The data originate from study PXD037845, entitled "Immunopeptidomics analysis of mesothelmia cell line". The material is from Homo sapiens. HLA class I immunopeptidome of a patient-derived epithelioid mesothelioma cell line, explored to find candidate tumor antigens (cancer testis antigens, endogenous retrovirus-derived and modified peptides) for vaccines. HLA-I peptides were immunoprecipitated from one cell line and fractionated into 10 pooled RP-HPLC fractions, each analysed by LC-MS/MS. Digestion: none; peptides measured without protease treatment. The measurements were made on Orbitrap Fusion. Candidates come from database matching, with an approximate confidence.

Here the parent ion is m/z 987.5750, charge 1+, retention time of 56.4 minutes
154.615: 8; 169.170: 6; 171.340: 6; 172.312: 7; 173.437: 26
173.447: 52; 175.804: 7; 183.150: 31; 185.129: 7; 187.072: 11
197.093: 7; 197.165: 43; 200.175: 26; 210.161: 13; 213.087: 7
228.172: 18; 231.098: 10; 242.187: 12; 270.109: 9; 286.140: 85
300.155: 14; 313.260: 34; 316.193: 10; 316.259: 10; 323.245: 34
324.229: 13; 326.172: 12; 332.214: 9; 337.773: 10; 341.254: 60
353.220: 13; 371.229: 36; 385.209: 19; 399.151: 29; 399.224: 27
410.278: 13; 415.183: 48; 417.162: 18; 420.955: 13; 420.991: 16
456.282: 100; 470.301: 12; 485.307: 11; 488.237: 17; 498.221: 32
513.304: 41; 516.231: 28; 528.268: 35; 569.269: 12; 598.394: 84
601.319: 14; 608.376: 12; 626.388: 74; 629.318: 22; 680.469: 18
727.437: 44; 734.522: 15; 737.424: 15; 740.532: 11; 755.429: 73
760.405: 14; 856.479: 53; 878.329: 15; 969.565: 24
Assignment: KVIDGLETL, confident
Formula: C44H78N10O15; Calculated monoisotopic mass: 986.5648 Da; Share of listed intensity explained: 56%; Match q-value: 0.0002; Protein match: Peptidyl-prolyl cis-trans isomerase-like 3 (PPIL3, Q9H2H8); Taxon: Homo sapiens; Precursor neutral mass: 986.568 Da
Peak identities:
154.615: 8 <unassigned>; 169.170: 6 <unassigned>; 171.340: 6 <unassigned>; 172.312: 7 <unassigned>; 173.437: 26 <unassigned>
173.447: 52 <unassigned>; 175.804: 7 <unassigned>; 183.150: 31 <unassigned>; 185.129: 7 <unassigned>; 187.072: 11 <unassigned>
197.093: 7 <unassigned>; 197.165: 43 <unassigned>; 200.175: 26 <a2>; 210.161: 13 <unassigned>; 213.087: 7 <unassigned>
228.172: 18 <b2>; 231.098: 10 <unassigned>; 242.187: 12 <unassigned>; 270.109: 9 <unassigned>; 286.140: 85 <internal-IDG>
300.155: 14 <internal-GLE>; 313.260: 34 <a3>; 316.193: 10 <unassigned>; 316.259: 10 <unassigned>; 323.245: 34 <unassigned>
324.229: 13 <unassigned>; 326.172: 12 <unassigned>; 332.214: 9 <unassigned>; 337.773: 10 <unassigned>; 341.254: 60 <b3>
353.220: 13 <unassigned>; 371.229: 36 <unassigned>; 385.209: 19 <internal-VIDG>; 399.151: 29 <unassigned>; 399.224: 27 <internal-IDGL>
410.278: 13 <unassigned>; 415.183: 48 <internal-DGLE>; 417.162: 18 <unassigned>; 420.955: 13 <unassigned>; 420.991: 16 <unassigned>
456.282: 100 <b4>; 470.301: 12 <unassigned>; 485.307: 11 <a5>; 488.237: 17 <unassigned>; 498.221: 32 <unassigned>
513.304: 41 <b5>; 516.231: 28 <unassigned>; 528.268: 35 <unassigned>; 569.269: 12 <unassigned>; 598.394: 84 <a6>
601.319: 14 <unassigned>; 608.376: 12 <b6-H2O>; 626.388: 74 <b6>; 629.318: 22 <y6-H2O>; 680.469: 18 <unassigned>
727.437: 44 <a7>; 734.522: 15 <unassigned>; 737.424: 15 <b7-H2O>; 740.532: 11 <unassigned>; 755.429: 73 <b7>
760.405: 14 <y7>; 856.479: 53 <b8>; 878.329: 15 <unassigned>; 969.565: 24 <parent-H2O>